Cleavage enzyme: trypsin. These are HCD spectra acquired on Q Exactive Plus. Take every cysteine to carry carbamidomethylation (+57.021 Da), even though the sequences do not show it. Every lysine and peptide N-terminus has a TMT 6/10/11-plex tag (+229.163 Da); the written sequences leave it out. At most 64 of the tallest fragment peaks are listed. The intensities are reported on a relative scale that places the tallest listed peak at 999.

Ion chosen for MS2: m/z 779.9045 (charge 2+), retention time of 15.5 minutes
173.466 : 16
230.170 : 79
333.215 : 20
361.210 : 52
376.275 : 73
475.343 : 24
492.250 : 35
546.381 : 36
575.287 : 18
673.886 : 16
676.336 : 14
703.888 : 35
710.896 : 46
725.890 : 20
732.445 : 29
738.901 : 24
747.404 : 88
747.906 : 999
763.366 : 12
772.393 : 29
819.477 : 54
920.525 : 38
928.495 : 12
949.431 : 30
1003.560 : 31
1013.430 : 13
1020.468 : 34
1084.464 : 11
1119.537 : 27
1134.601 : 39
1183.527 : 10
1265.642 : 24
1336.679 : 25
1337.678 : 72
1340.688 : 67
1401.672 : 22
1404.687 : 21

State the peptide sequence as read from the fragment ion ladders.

The neutral mass is 1557.794 Da for the 2+ precursor at m/z 779.9045.

We read the y series from the C-terminus, starting from water plus a proton (19.018):
y1 376.275: +357.257 = K(+229.16)
y2 475.343: +99.068 = V
y3 546.381: +71.038 = A
y 732.445: +186.064 = a gap, perhaps W, or A + D, or E + G
y 819.477: +87.032 = S
y 920.525: +101.048 = T
From the final y ion to the whole peptide (MH+): 638.28 = a gap (residues unknown)

We read the b series from the N-terminus, starting from a proton (1.007):
b1 361.210: +360.203 = M with the terminal +229.16
b2 492.250: +131.040 = M
b 1013.430: +521.180 = a gap (residues unknown)
b 1084.464: +71.034 = A
b 1183.527: +99.063 = V
Gap between the last b ion and the whole peptide (MH+, less water): 357.26 = K(+229.16)

The complement of y 920.525 lies 147.03 from b 492.250: M(+15.99)

Together the steps give MMM(ox)TS(186.064 Da)AVK, with each open stretch written as its mass.

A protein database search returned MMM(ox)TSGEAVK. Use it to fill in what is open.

186.064: GE, 186.064 by calculation
Total: 1557.797 Da calculated, 1557.794 Da from the precursor.

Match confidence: high
What each peak is:
* 230.170 = whole tag
* 333.215 = a1
* 361.210 = b1
* 376.275 = y1
* 475.343 = y2
* 492.250 = b2
* 546.381 = y3
* 575.287 = b3-CH4SO
* 676.336 = b4-CH4SO
* 732.445 = y5
* 747.906 = precursor-CH4SO²⁺
* 763.366 = b5-CH4SO
* 819.477 = y6
* 920.525 = y7
* 949.431 = b7-CH4SO
* 1003.560 = y8-CH4SO
* 1013.430 = b7
* 1020.468 = b8-CH4SO
* 1084.464 = b8
* 1119.537 = b9-CH4SO
* 1134.601 = y9-CH4SO
* 1183.527 = b9